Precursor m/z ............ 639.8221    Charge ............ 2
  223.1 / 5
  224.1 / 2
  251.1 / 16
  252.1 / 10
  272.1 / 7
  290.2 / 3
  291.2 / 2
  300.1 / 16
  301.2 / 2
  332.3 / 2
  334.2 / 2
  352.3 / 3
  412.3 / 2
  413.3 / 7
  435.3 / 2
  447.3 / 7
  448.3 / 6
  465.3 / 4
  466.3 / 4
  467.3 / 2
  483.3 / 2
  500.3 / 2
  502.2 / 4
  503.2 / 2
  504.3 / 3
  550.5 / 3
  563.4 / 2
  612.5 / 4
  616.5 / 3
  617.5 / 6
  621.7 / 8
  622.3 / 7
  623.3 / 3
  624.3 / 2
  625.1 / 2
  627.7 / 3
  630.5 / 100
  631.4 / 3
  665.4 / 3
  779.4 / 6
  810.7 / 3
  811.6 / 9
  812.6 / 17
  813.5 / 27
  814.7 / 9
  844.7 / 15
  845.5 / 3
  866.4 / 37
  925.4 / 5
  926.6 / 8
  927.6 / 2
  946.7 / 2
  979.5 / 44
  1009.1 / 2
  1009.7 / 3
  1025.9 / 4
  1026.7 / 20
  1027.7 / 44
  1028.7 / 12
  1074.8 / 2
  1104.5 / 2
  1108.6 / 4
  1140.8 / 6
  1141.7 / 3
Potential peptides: {"(+57.02)-LEISNDDFIR": "more likely than not"}
Observed mass: 1277.630 Da
Peak labels:
m/z 630.5: prec-18^2+
m/z 979.5: y8
m/z 866.4: y7
m/z 300.1: b2
m/z 413.3: b3
m/z 779.4: y6
m/z 1108.6: y9
m/z 550.5: y4
m/z 665.4: y5
m/z 435.3: y3
m/z 500.3: b4
m/z 1104.5: b9

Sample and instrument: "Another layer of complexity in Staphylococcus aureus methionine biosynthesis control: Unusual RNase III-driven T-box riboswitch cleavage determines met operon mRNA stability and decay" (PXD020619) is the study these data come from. Sample source (organism): Staphylococcus aureus subsp. aureus str. Newman. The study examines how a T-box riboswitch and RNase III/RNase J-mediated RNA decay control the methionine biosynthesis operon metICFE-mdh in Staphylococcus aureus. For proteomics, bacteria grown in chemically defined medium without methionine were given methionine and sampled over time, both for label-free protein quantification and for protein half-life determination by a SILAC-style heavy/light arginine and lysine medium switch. Conditions of this sample: strain: Newman; material: cells; medium: chemically defined medium without methionine; treatment: methionine addition after methionine deprivation; dose: 10 mM methionine; time: 60 min after methionine addition; method: Orbitrap Elite, label-free. Protease: trypsin. Fragmented using CID. Fragment m/z values are accurate only to about 0.5.